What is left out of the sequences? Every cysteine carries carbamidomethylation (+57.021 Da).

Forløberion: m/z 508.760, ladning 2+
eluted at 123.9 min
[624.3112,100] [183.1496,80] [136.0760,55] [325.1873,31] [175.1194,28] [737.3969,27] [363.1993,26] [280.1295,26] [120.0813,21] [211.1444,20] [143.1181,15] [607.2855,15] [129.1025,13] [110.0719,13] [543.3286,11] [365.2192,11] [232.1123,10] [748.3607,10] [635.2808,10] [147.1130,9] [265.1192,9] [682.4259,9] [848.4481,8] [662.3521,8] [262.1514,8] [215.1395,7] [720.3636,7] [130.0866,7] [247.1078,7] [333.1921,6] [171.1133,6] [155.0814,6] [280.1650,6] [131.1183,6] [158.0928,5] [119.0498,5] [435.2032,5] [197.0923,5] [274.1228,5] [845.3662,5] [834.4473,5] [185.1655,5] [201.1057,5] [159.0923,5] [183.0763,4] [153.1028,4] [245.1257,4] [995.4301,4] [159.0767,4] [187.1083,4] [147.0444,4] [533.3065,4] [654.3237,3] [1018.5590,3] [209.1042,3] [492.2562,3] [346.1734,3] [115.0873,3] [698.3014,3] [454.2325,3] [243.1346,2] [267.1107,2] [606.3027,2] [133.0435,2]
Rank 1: [Gln->pyro-Glu]-QAPINFTSR
Confidence in the match: 90%
Modifications: cyclisation to pyroglutamate on the N-terminus
Monoisotopic mass: 1015.5087 Da
Explained intensity: 43%
Bond coverage: 6 of 8
Taxon: Homo sapiens
Order not fixed by the main ion series: Q1-A2, N5-F6
Assignments: 175.1194 [y1] | 262.1514 [y2] | 363.1993 [y3] | 624.3112 [y5] | 737.3969 [y6] | 834.4473 [y7] | 183.0763 [b2] | 280.1295 [b3] | 654.3237 [b6] | 158.0928 [y1-NH3] | 245.1257 [y2-NH3] | 346.1734 [y3-NH3] | 492.2562 [y4-H2O] | 606.3027 [y5-H2O] | 607.2855 [y5-NH3] | 720.3636 [y6-NH3] | 155.0814 [a2] | 325.1873 [PIN internal] | 120.0813 [imm. F]
Apparently also in the isolation window: EYIVGLSVETERK, charge 3, m/z 508.28; its peaks: 147.1130 [y1] | 533.3065 [y4] | 662.3521 [y5] | 848.4481 [y7] | 1018.5590 [y9]

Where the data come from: organism=Homo sapiens. Digested with trypsin. Method used for fragmentation: HCD.